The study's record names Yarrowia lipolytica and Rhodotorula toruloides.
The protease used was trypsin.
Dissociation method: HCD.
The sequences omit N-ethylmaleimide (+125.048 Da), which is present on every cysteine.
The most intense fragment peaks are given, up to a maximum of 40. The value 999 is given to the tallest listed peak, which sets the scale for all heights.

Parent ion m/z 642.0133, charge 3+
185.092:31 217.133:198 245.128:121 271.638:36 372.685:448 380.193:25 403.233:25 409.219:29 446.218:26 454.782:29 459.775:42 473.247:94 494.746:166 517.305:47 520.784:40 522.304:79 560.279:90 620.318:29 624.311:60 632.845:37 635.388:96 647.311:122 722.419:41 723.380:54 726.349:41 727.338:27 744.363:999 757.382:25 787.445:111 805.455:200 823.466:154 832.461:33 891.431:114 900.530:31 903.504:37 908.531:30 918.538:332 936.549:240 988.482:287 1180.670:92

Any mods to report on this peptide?
Modifications to report: none.

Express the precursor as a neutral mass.
The neutral mass is 1923.018 Da, from (m/z − 1.00728) × 3.

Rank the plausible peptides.
AISHILSTLPFPSSPSNR
Conf.: confident, 99%

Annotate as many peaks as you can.
473.247 is y4; 560.279 is y5; 647.311 is y6; 744.363 is y7; 372.685 is y7^2+; 891.431 is y8; 446.218 is y8^2+; 988.482 is y9; 494.746 is y9^2+; 409.219 is b4; 522.304 is b5; 635.388 is b6; 722.419 is b7; 823.466 is b8; 936.549 is b9; 517.305 is b10^2+; 1180.670 is b11; 271.638 is y5-18^2+; 726.349 is y7-18; 727.338 is y7-17; 805.455 is b8-18; 403.233 is b8-18^2+; 918.538 is b9-18; 459.775 is b9-18^2+; 185.092 is int(PS); 217.133 is int(PF-28); 245.128 is int(PF)

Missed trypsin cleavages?
Missed cleavages: none.

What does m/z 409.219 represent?
The peak at m/z 409.219 comes from b4, that is, the first 4 residues (AISH), charge 1+.

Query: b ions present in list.
b4, b5, b6, b7, b8, b9, b10 and b11.